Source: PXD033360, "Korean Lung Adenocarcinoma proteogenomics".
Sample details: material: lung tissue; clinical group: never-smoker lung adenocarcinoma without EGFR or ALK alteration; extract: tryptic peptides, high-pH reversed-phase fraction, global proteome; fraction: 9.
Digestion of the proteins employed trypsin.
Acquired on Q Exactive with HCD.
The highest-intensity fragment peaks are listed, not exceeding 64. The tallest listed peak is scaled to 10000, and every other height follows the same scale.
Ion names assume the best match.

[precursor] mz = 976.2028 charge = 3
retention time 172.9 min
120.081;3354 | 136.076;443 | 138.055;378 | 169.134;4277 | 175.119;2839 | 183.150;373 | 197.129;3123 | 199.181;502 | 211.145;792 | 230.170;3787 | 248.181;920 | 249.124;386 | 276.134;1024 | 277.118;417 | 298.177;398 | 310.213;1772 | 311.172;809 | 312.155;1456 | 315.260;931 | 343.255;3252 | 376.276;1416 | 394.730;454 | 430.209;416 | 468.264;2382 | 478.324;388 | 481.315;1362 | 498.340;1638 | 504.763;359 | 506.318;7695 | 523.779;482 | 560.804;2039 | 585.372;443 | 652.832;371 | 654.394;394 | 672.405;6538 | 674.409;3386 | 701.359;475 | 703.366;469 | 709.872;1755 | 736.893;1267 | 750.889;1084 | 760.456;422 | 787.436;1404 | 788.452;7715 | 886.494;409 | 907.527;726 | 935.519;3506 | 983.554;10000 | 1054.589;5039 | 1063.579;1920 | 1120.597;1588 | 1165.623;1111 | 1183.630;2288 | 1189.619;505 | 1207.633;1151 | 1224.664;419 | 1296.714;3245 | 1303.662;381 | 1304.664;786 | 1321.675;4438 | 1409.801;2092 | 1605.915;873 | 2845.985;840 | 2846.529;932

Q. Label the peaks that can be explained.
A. y1+ +R = 175.119, y4+ +PLI = 498.340, y5+ +S = 585.372, y6+ +S = 672.405, y7+ +D = 787.436, y8+ +V = 886.494, y9+ +P = 983.554, y10+ +A = 1054.589, y11+ +E = 1183.630, y12+ +L = 1296.714, y13+ +L = 1409.801, y15+ +PV = 1605.915, b1+ +(tmt)-L = 343.255, b2+ +Y = 506.318, b4+ +PA = 674.409, b5+ +N = 788.452, b6+ +F = 935.519, b7+ +Q = 1063.579, b8+ +G = 1120.597, b9+ +S = 1207.633, b10+ +N = 1321.675, y4-NH3+ = 481.315, y6-H2O+ = 654.394, y11-H2O+ = 1165.623, b9-H2O+ = 1189.619, b10-H2O+ = 1303.662, a1+ = 315.260, a2+ = 478.324, a5+ = 760.456, a6+ = 907.527, int. PV-CO = 169.134, int. PL-CO = 183.150, int. PV = 197.129, int. PL = 211.145, int. FQ = 276.134, int. SPL = 298.177, int. PVL = 310.213, int. NPV = 311.172, int. PVD = 312.155, int. PANF = 430.209, imm(F) = 120.081, imm(Y) = 136.076, intact tag = 230.170

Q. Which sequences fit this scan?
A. (tmt)-LYPANFQGSNPVLLEAPVDSSPLIR
P(correct): 99%
Next best: none found

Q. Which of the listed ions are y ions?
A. y1, y4, y5, y6, y7, y8, y9, y10, y11, y12, y13 and y15.